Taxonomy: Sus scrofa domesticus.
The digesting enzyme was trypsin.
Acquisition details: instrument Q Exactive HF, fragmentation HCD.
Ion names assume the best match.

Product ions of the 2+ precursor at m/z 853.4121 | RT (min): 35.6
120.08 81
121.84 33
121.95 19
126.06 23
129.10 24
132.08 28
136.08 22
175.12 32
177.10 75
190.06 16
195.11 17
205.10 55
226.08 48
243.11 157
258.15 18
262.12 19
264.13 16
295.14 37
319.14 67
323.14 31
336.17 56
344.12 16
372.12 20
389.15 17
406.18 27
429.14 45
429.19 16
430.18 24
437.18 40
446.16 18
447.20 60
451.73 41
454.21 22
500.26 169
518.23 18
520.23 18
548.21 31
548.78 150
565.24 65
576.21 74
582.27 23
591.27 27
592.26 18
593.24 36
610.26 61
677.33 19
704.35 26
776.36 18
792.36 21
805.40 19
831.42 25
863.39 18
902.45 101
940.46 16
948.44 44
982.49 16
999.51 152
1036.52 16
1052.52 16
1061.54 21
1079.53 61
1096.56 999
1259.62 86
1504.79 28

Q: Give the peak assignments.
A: F immonium at 120.08; Y immonium at 136.08; y1 at 175.12; a2 at 177.10; PP internal at 195.11; b2 at 205.10; NQ internal at 243.11; FN internal at 262.12; b3 at 319.14; NQY internal at 406.18; b4-H2O at 429.19; b4 at 447.20; y8++ at 451.73; y9++ at 500.26; y4 at 520.23; y10++ at 548.78; a5 at 582.27; y5 at 591.27; b5-H2O at 592.26; b5-NH3 at 593.24; b5 at 610.26; y6 at 704.35; y7 at 805.40; y8 at 902.45; y9-NH3 at 982.49; y9 at 999.51; y10-NH3 at 1079.53; y10 at 1096.56; y11 at 1259.62

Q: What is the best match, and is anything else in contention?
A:
1. GFNQYPPPTLANAC[+57.0215]R, confident